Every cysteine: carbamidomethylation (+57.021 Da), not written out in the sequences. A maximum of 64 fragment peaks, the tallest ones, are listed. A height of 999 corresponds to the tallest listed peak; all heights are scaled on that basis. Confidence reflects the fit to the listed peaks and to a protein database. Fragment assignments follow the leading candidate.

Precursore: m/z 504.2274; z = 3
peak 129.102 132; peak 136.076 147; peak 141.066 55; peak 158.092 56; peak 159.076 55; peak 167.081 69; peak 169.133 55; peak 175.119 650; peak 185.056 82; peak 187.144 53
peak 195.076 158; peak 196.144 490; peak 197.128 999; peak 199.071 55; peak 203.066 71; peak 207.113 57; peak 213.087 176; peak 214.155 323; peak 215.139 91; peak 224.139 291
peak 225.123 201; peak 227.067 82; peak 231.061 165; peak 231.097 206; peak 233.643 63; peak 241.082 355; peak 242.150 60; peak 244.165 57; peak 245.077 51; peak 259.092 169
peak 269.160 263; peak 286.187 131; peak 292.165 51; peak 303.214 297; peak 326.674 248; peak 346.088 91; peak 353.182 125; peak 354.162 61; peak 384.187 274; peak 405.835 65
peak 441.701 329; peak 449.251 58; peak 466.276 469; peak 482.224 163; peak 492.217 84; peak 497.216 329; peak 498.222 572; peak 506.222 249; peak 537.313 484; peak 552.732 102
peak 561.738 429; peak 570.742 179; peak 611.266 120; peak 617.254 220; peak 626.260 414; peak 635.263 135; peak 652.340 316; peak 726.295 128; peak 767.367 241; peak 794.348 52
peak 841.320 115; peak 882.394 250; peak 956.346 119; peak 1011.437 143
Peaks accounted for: 175.12 [y1]; 303.21 [y2]; 466.28 [y3]; 233.64 [y3++]; 537.31 [y4]; 269.16 [y4++]; 652.34 [y5]; 326.67 [y5++]; 767.37 [y6]; 384.19 [y6++]; 882.39 [y7]; 441.70 [y7++]; 1011.44 [y8]; 506.22 [y8++]; 570.74 [y9++]; 635.26 [y10++]; 242.15 [b2]; 158.09 [y1-NH3]; 286.19 [y2-NH3]; 449.25 [y3-NH3]; 497.22 [y8-H2O++]; 561.74 [y9-H2O++]; 626.26 [y10-H2O++]; 224.14 [b2-H2O]; 225.12 [b2-NH3]; 353.18 [b3-H2O]; 354.16 [b3-NH3]; 482.22 [b4-H2O]; 611.27 [b5-H2O]; 726.30 [b6-H2O]; 841.32 [b7-H2O]; 956.35 [b8-H2O]; 214.16 [a2]; 498.22 [prec-H2O+++]; 203.07 [internal-DD-CO]; 227.07 [internal-ED-H2O]; 231.06 [internal-DD]; 231.10 [internal-EE-CO]; 241.08 [internal-EE-H2O]; 245.08 [internal-ED]; 259.09 [internal-EE]; 292.17 [internal-YK]; 346.09 [internal-DDD]; 136.08 [immonium Y]
Plausible peptides: {"QLEEEDDDAYKR": 0.99}
PTMs: none
Mass error: +1.3 ppm
Bonds covered: 10 of 11
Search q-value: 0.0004
Organism: Mytilus galloprovincialis
Precursor neutral mass: 1509.660 Da

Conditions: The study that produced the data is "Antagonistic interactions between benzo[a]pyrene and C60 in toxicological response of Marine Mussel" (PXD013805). The biological source of the sample is Mytilus galloprovincialis. Recorded for this sample: material: digestive gland. Protein cleavage by trypsin. The instrument was LTQ Orbitrap Velos.